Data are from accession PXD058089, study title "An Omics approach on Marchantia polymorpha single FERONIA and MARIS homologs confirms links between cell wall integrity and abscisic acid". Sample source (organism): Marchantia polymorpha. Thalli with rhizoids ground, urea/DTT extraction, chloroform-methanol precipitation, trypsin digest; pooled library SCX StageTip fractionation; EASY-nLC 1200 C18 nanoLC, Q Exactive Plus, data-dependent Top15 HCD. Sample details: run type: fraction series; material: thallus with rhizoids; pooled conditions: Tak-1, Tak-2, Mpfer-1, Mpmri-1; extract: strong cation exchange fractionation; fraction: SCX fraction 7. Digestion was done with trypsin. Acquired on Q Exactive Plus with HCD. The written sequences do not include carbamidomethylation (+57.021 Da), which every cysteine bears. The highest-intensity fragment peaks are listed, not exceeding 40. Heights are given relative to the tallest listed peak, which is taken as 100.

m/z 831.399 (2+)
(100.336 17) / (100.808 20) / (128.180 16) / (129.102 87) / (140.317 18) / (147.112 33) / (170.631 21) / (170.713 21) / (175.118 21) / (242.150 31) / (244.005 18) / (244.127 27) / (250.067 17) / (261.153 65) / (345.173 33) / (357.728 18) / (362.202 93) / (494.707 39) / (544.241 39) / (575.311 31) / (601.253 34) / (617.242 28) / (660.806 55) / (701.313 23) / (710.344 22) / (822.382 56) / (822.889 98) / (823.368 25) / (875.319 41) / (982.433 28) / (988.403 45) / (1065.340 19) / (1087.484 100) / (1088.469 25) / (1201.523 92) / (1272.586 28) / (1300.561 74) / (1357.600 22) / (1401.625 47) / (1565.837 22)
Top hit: RGQCDEELVNVTNK - high, 99%
Elemental formula: C66H112N22O26S
Bond coverage: 9 of 13
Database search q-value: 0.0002
Protein: Clathrin heavy chain (AXG93_2402s1260, A0A176VTJ1)
Location: 937-950
Neutral mass: 1660.783 Da
Residues the ladder does not order: R1-Q3, C4-D5
What each peak is: 129.102 (y_1-H2O), 147.112 (y_1), 244.127 (y_2-NH3), 261.153 (y_2), 345.173 (y_3-NH3), 362.202 (y_3), 494.707 (b_8++), 544.241 (b_9++), 575.311 (y_5), 601.253 (b_10++), 617.242 (b_5), 660.806 (y_11++), 701.313 (b_12++), 822.382 (precursor-H2O++), 822.889 (precursor-NH3++), 875.319 (b_7), 988.403 (b_8), 1087.484 (b_9), 1201.523 (b_10), 1401.625 (b_12)